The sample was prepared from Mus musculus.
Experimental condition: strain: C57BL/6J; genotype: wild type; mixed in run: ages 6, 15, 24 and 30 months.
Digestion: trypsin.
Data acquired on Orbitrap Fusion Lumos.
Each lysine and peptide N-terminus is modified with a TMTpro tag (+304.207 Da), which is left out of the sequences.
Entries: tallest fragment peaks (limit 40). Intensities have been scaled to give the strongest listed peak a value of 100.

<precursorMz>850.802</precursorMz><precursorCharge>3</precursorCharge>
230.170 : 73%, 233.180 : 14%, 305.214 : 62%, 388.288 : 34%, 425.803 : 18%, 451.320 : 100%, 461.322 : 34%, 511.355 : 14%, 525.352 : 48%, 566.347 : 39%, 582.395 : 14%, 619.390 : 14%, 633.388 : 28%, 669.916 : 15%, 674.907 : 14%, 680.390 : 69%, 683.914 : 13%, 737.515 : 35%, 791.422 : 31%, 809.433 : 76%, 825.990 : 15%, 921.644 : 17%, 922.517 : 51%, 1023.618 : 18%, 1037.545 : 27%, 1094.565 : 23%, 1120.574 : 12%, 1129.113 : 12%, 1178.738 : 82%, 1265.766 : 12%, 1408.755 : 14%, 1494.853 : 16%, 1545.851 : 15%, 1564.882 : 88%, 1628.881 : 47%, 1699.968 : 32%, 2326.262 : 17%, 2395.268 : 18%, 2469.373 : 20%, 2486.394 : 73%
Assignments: y1 451.320 | y2 566.347 | y3 680.390 | y4 809.433 | y5 922.517 | y6 1037.545 | b1 737.515 | b2++ 425.803 | b3 921.644 | b3++ 461.322 | b4++ 525.352 | b5 1178.738 | b6 1265.766 | b6++ 633.388 | b7++ 683.914 | b9 1628.881 | y4-H2O 791.422 | y7-CH4SO 1120.574 | b7-H2O++ 674.907 | b9-CH4SO 1564.882 | cleaved tag 305.214
Top candidate: KLAQESTM[+15.9949]DIENDK
Reliability: almost certain
Modified residues: oxidation on M8 | Chemical formula: C90[13C]21H187N21[15N]6O37S | Theoretical neutral mass: 2549.3829 Da | Matched intensity: 67% | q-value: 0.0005 | Peptide ends: one end was not made by the enzyme | Residues the ladder does not order: none